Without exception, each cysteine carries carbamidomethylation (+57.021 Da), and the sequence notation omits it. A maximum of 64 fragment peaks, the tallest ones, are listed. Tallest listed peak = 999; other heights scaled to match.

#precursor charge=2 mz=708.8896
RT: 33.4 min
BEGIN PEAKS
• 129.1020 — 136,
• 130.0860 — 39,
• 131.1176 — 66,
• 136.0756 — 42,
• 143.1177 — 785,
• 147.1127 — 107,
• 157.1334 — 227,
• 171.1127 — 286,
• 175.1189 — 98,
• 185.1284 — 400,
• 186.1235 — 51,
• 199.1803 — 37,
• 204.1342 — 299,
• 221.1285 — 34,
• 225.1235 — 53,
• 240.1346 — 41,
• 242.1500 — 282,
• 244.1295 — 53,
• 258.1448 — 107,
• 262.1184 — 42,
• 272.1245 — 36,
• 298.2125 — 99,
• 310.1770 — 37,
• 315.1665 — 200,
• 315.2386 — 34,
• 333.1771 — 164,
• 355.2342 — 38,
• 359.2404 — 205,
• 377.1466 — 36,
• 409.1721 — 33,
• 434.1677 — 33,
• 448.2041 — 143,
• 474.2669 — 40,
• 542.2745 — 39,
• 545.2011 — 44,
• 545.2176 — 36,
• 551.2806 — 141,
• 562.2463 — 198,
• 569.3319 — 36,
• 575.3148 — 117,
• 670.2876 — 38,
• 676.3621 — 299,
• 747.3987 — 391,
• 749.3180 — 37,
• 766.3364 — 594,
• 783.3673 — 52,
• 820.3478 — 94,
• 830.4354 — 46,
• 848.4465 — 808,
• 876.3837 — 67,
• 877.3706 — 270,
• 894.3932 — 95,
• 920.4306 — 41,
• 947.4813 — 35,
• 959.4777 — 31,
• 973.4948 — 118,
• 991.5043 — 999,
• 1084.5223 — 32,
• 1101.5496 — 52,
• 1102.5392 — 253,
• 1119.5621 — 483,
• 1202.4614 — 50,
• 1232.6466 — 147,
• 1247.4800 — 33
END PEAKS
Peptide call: ALLQE[Methyl]TATTDAIR
Confidence in the match: 90%
Lower-ranked matches: none close
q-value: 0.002; Neutral mass: 1415.765 Da; Order not fixed by the main ion series: A1-L2, A11-I12
Assignments:
157.1334,a2
175.1189,y1
185.1284,b2
242.1500,LQ internal
244.1295,QE[Methyl]-CO internal
272.1245,QE[Methyl] internal
298.2125,b3
355.2342,LLQ internal
359.2404,y3
474.2669,y4
551.2806,y10-H2O^2
569.3319,b5
575.3148,y5
676.3621,y6
747.3987,y7
830.4354,y8-H2O
848.4465,y8
973.4948,y9-H2O
991.5043,y9
1101.5496,y10-H2O
1102.5392,y10-NH3
1119.5621,y10
1232.6466,y11

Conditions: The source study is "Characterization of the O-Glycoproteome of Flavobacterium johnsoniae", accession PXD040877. The biological material was derived from Flavobacterium johnsoniae UW101. Recorded for this sample: strain: UW101; extract: SDS-PAGE gel bands, trypsin digest. Digestion protease: trypsin. MS used: Orbitrap Fusion Lumos.